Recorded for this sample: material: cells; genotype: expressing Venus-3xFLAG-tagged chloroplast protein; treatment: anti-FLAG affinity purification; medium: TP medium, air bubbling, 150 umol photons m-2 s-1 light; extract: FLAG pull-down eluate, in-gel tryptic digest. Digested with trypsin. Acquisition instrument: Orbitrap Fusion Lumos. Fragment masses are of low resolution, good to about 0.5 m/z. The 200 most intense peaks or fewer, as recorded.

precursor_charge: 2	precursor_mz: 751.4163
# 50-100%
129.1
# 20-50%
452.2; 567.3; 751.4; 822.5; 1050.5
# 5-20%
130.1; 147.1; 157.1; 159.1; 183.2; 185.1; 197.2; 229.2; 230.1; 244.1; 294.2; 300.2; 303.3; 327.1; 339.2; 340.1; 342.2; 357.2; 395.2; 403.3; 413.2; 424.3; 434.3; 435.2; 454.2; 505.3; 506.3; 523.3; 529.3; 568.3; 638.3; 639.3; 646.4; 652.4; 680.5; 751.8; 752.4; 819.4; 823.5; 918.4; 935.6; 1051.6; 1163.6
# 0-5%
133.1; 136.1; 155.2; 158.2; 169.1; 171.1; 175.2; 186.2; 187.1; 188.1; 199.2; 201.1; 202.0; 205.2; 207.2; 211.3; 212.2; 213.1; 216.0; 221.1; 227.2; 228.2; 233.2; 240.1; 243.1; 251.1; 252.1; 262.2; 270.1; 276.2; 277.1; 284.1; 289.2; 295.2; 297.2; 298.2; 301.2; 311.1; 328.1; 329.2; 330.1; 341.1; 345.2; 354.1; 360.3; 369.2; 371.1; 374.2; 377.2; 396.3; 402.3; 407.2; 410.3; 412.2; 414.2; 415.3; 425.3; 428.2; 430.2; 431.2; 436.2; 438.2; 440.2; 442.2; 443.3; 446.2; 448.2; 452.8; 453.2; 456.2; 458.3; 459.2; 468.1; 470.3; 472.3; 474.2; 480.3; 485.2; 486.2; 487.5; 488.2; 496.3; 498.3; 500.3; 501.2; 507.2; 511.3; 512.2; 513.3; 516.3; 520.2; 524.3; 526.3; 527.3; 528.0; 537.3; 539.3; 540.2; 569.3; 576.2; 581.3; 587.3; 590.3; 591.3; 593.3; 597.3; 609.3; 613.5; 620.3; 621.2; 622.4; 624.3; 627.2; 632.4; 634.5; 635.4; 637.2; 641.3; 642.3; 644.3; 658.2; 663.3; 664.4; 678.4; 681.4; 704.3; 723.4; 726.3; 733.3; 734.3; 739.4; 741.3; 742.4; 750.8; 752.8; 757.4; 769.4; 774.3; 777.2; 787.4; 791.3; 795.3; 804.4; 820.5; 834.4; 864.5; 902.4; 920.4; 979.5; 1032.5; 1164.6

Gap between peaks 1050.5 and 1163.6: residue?
Delta = 113.1; match: leucine or isoleucine (L/I) (residue mass 113.1).

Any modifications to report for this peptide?
The answer is yes: cyclisation to pyroglutamate on the N-terminus.

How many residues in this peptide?
Residue count: 13.

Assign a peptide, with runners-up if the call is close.
[-17.0265]-QVKLDIALDQTFK
Assignment confidence: firm, 99%

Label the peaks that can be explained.
ion	m/z
y_1-H2O	129.1
y_1	147.1
a_2	183.2
y_2	294.2
b_3	339.2
y_3	395.2
y_3 isotope	396.3
a_4	424.3
b_4-H2O	434.3
b_4	452.2
y_4-NH3	506.3
y_4-NH3 isotope	507.2
y_4	523.3
y_4 isotope	524.3
a_5	539.3
b_5	567.3
b_5 isotope	568.3
y_5	638.3
y_5 isotope	639.3
b_6-NH3	663.3
b_6	680.5
b_6 isotope	681.4
y_7	822.5
y_7 isotope	823.5
y_8	935.6
b_9	979.5
y_9	1050.5
y_9 isotope	1051.6
y_10	1163.6
y_10 isotope	1164.6

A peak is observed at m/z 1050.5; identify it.
The annotation at m/z 1050.5 is y_9, which stands for the last 9 residues (DIALDQTFK), charge 1+.